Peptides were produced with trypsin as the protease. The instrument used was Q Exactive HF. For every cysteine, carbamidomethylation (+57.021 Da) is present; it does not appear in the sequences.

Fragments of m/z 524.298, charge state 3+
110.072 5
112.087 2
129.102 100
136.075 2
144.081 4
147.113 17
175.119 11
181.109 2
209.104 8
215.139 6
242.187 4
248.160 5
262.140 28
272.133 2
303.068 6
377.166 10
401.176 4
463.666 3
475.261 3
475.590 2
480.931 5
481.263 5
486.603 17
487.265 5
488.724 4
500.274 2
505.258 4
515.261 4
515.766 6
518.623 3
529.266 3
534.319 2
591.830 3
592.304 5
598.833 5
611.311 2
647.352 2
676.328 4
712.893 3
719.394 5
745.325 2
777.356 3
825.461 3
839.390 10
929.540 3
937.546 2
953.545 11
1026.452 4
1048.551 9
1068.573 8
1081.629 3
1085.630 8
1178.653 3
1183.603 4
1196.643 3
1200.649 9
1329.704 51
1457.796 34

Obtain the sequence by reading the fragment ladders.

The uncharged mass of the precursor at m/z 524.298 (3+) is 1569.872 Da.

Start at 19.018 (water plus a proton) and follow the y series from the C-terminus:
y1 147.113: +128.095 = K
y2 262.140: +115.027 = D
y3 377.166: +115.026 = D
y4 505.258: +128.092 = K
y6 719.394: +214.136 = a gap that fits L/I + T (order open)
y8 929.540: +210.146 = a gap that fits L/I + P (order open)
y9 1085.630: +156.090 = R
y10 1200.649: +115.019 = D
y11 1329.704: +129.055 = E
y12 1457.796: +128.092 = K
Between the last y ion and the whole peptide (MH+): 113.08 = L/I

b fragments, read from the N-terminus, starting with one proton (1.007):
b2 242.187: +241.180 = a gap that fits K + L/I (order open)
b? 953.545: +711.358 = a stretch of undetermined residues

b 953.545 plus y 719.394 differs from the neutral mass plus two protons by 101.05 = T
b 953.545 plus y 505.258 differs from the neutral mass plus two protons by 113.08 = L/I

Together the steps give LKEDR[210.146]TLKDDK, with each open stretch written as its mass. I and L are not distinguished.

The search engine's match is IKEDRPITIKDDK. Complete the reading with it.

The gap of 210.146 is PI, calculated 210.137.
Its calculated mass is 1569.873 Da, and the precursor gives 1569.872.

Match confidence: 0.99
Assigned peaks:
147.11 y1
262.14 y2
377.17 y3
505.26 y4
719.39 y6
929.54 y8
1085.63 y9
1200.65 y10
1329.70 y11
1457.80 y12
486.60 y12+++
242.19 b2
953.55 b8
712.89 b12++
129.10 y1-H2O
534.32 y9-H2O++
591.83 y10-H2O++
518.62 parent-NH3+++
401.18 internal-EDR
112.09 Imm-R-NH3